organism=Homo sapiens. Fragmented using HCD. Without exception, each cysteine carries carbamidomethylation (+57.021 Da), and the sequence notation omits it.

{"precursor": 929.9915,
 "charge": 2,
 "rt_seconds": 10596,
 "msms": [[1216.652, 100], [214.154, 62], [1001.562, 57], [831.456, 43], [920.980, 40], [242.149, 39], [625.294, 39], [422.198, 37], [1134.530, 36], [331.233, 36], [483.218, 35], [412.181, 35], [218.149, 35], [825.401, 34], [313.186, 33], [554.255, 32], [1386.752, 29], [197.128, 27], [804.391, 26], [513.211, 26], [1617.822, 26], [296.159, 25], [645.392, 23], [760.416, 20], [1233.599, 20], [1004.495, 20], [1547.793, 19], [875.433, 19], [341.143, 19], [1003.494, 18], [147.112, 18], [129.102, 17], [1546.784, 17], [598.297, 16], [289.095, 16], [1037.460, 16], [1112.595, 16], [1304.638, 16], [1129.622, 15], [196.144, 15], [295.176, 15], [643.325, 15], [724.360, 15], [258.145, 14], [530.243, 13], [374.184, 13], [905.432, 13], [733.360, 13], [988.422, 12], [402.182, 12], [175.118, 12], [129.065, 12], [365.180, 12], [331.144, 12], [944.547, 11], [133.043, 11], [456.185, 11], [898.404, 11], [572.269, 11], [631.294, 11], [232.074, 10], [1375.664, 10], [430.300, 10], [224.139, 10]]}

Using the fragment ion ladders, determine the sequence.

The precursor's neutral mass is 1857.968 Da, given m/z 929.9915 and charge 2+.

y-ion ladder, read starting at the C-terminus, from H2O plus a proton (19.018):
y1 147.112: +128.094 = K
y2 218.149: +71.037 = A
y3 331.233: +113.084 = L/I
y4 430.300: +99.067 = V
y6 645.392: +215.092 = a gap (could be N + T, or Q + S, in either order)
y7 760.416: +115.024 = D
y8 831.456: +71.040 = A
y9 944.547: +113.091 = L/I
y10 1001.562: +57.015 = G
y11 1129.622: +128.060 = Q
y12 1216.652: +87.030 = S
y14 1386.752: +170.100 = a gap (could be A + V, or G + L/I, in either order)
y15 1546.784: +160.032 = C(+57.02)
y16 1617.822: +71.038 = A
From: last y ion; to: whole peptide (MH+); difference: 241.15 = a gap (could be L/I + Q, in either order)

The b ladder begins at 1.007 (a proton) and is read from the N-terminus:
b2 242.149: +241.142 = a gap (could be L/I + Q, in either order)
b3 313.186: +71.037 = A
b5 530.243: +217.057 = a gap (could be C(+57.02) + G, in either order)
b6 643.325: +113.082 = L/I

Across the two ladders, b 530.243 to the complement of y 1386.752: 57.01 = G

Reading, N- to C-terminus: [241.142]ACGLSQGLAD[215.092]VLAK (unresolved stretches are given as masses). L is written for L/I.

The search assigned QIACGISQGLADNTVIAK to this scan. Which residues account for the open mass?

241.142 Da is QI, whose residues add up to 241.143.
215.092 Da is NT, whose residues add up to 215.091.
Total: 1857.962 Da calculated, 1857.968 Da from the precursor.

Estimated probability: 99%
Peak annotations:
147.112  y1
218.149  y2
331.233  y3
430.300  y4
645.392  y6
760.416  y7
831.456  y8
944.547  y9
1001.562  y10
1129.622  y11
1216.652  y12
1386.752  y14
1546.784  y15
1617.822  y16
242.149  b2
313.186  b3
530.243  b5
643.325  b6
129.102  y1-H2O
1112.595  y11-NH3
224.139  b2-H2O
295.176  b3-H2O
296.159  b3-NH3
456.185  b4-NH3
513.211  b5-NH3
898.404  b9-NH3
214.154  a2
920.980  prec-H2O²⁺
232.074  internal-AC
258.145  internal-GIS
289.095  internal-ACG
331.144  internal-CGI
402.182  internal-IACG
133.043  imm(C(cam))
1547.793  y15 13C